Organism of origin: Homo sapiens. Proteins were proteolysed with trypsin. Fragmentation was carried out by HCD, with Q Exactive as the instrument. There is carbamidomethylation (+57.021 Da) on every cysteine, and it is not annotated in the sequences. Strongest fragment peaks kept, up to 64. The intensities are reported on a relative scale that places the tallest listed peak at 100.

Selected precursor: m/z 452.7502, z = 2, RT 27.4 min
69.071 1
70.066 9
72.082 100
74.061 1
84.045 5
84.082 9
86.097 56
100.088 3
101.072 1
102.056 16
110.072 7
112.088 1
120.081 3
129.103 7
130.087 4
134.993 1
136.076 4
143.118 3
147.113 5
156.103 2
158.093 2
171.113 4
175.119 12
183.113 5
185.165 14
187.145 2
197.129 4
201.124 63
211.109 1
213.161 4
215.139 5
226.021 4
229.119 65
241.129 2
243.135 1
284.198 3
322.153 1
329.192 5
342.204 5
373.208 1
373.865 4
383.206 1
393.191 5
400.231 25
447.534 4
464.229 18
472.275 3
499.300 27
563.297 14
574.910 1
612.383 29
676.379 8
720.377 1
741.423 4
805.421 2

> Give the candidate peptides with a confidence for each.
VEIVAAM(ox)R (confidence 99%)

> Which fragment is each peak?
72.08,Imm-V
229.12,b_2
201.12,a_2
86.10,Imm-L/I
612.38,y_6-CH4SO
499.30,y_5-CH4SO
400.23,y_4-CH4SO
464.23,y_4
102.06,Imm-E
563.30,y_5
185.17,int. IV-CO
175.12,y_1
676.38,y_6
342.20,b_3
329.19,y_3-CH4SO
393.19,y_3
84.05,Imm-E-H2O
215.14,int. EI-CO
213.16,int. IV
741.42,y_7-CH4SO
171.11,int. VA
143.12,int. VA-CO
284.20,int. IVA
158.09,y_1-NH3
805.42,y_7
243.14,int. EI
112.09,Imm-R-NH3
211.11,b_2-H2O
322.15,y_2

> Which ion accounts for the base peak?
The identity of the m/z 72.082 peak is Imm-V: the immonium ion of valine.

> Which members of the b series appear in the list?
b2 and b3.

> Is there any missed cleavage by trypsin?
None.

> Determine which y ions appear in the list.
y1, y2, y3, y4, y5, y6 and y7.